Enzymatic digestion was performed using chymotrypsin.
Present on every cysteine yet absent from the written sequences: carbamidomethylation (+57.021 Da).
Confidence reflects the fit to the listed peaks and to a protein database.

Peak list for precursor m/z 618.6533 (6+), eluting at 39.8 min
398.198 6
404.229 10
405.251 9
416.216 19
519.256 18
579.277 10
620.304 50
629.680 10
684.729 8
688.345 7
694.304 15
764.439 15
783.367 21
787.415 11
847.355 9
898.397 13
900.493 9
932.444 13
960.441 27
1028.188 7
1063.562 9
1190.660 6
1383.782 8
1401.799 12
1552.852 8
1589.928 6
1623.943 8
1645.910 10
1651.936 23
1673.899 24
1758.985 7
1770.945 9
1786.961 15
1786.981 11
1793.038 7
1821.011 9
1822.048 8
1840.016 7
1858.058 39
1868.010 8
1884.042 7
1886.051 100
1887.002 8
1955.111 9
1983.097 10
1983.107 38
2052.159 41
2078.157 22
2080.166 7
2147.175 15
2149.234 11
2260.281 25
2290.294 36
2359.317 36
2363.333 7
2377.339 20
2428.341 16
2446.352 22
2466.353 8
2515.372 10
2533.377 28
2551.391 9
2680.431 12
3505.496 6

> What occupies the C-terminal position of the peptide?
W, that is, tryptophan.

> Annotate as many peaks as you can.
[(404.229, "y3"), (405.251, "int PPPI"), (416.216, "int TDKA"), (519.256, "y4"), (620.304, "y5"), (688.345, "b6"), (783.367, "y6"), (787.415, "b7"), (898.397, "y7"), (900.493, "b8"), (1063.562, "b9"), (1383.782, "b12-H2O"), (1401.799, "b12"), (1623.943, "a14"), (1651.936, "b14"), (1822.048, "b16-CH4SO"), (1858.058, "a16"), (1886.051, "b16"), (1955.111, "a17"), (1983.097, "b17"), (2052.159, "a18"), (2080.166, "b18"), (2290.294, "b20"), (2359.317, "b21-H2O"), (2377.339, "b21"), (2446.352, "b22-H2O"), (2533.377, "b23-H2O"), (2551.391, "b23"), (2680.431, "b24")]

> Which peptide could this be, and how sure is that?
VIGRDM[Oxidation]VIYPKLIHPHPPPISSSEEDYTDKAW
Assignment confidence: near certain, 99%
Alternative assignments: nothing close